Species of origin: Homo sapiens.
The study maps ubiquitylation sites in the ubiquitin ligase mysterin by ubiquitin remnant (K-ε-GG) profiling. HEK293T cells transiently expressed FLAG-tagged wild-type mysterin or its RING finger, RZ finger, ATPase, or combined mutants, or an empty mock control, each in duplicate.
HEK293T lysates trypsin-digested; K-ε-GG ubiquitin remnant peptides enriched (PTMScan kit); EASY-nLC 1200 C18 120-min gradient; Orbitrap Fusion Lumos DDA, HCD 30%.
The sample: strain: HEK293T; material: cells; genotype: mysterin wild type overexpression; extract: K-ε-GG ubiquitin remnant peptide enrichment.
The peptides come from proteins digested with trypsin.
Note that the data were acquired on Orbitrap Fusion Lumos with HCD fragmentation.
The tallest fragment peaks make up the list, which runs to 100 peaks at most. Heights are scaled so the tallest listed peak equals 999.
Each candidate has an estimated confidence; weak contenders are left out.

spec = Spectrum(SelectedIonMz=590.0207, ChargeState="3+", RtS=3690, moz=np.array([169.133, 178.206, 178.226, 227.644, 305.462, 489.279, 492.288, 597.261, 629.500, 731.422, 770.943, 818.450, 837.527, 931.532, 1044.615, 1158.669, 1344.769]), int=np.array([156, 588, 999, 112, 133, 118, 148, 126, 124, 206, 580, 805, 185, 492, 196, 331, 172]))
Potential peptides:
* KVPVSVNLLSK(+114.04)NLSR (prob. 0.99)
PTMs: a diglycine remnant of ubiquitin on K11 | Elemental formula: C77H138N24O23 | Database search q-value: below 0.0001 | Protein's organism: Homo sapiens | Stretches of unproven order: K1-V2, P3-V4, S5-V6, N12-R15
Marked peaks: y6 (818.450); y13++ (770.943); y7 (931.532); y9 (1158.669); y5 (731.422); y8 (1044.615); b8 (837.527); y11 (1344.769); y4 (489.279)